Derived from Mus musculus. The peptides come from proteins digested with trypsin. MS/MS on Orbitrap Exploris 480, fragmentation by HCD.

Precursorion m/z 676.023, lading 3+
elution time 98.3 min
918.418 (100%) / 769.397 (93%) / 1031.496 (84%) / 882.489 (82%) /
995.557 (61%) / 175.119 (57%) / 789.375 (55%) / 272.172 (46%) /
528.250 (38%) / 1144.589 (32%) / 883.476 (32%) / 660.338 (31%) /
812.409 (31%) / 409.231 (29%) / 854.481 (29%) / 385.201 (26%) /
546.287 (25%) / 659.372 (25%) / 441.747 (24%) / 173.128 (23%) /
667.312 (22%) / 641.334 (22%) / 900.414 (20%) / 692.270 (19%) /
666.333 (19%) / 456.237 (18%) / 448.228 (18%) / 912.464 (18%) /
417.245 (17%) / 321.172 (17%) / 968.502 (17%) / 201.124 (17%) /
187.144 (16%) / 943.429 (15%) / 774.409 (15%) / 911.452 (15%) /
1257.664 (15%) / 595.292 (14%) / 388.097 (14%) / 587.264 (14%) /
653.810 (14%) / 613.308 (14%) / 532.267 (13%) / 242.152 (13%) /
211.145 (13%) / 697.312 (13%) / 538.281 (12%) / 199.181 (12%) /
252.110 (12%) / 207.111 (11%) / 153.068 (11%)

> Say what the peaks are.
{"y1 +R": 175.119, "y3 +LE": 417.245, "y4 +D": 532.267, "y5 +Q": 660.338, "y6 +E": 789.375, "y7 +E": 918.418, "y8 +I": 1031.496, "y9 +L": 1144.589, "y10 +L": 1257.664, "b4": 528.250, "b5 +L": 641.334, "b5++": 321.172, "b6 +Q": 769.397, "b6++": 385.201, "b7 +L": 882.489, "b7++": 441.747, "b8 +L": 995.557, "y7-H2O": 900.414, "a7": 854.481, "int(QL)": 242.152}

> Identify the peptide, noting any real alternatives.
RQDQLQLLIEEQDLER
Chance of being right: 0.99

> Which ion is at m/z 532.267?
m/z 532.267 is y4: the last 4 residues (DLER), charge 1+.

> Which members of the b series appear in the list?
b4, b5, b6, b7 and b8.

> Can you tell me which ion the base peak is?
m/z 918.418 corresponds to y7, i.e. the last 7 residues (EEQDLER), charge 1+.